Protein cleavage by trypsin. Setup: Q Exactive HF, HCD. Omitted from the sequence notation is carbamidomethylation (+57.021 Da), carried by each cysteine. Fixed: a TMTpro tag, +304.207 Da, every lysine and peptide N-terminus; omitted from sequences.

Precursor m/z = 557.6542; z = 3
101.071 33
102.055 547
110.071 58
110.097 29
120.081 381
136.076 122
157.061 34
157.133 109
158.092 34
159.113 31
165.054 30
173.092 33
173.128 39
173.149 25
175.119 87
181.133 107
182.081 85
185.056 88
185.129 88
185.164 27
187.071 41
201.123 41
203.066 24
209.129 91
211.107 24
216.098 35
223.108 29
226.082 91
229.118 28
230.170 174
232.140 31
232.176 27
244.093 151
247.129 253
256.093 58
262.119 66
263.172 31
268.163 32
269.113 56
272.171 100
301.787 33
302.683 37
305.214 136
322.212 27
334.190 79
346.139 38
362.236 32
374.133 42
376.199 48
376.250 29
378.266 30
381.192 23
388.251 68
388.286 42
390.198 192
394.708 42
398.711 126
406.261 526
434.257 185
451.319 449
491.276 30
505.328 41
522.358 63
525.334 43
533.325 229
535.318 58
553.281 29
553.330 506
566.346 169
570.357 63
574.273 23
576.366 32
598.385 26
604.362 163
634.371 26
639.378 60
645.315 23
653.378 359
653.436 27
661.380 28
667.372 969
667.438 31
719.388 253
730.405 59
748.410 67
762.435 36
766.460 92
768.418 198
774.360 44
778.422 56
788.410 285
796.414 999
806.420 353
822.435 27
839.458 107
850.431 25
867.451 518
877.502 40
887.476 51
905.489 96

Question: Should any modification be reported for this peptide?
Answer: None.

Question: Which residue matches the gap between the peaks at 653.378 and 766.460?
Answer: The distance between the peaks is 113.082, which fits the residue mass of leucine or isoleucine (L/I), 113.084.

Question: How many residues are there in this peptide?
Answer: Peptide length = 10 residues.

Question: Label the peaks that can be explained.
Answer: 451.319 [y1], 566.346 [y2], 653.378 [y3], 766.460 [y4], 434.257 [b1], 533.325 [b2], 604.362 [b3], 719.388 [b4], 806.420 [b5], 905.489 [b6], 788.410 [b5-H2O], 887.476 [b6-H2O], 406.261 [a1], 505.328 [a2], 576.366 [a3], 778.422 [a5], 102.055 [imm(E)], 305.214 [intact tag]

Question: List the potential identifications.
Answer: EVADSVLSDK (prob. 0.99)

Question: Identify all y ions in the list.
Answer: y1, y2, y3 and y4.

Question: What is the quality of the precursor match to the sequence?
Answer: Expected m/z 557.6534; deviation +1.4 ppm.

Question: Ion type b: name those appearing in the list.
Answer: b1, b2, b3, b4, b5 and b6.

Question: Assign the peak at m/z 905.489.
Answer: The identity of the m/z 905.489 peak is b6: the first 6 residues (EVADSV), charge 1+.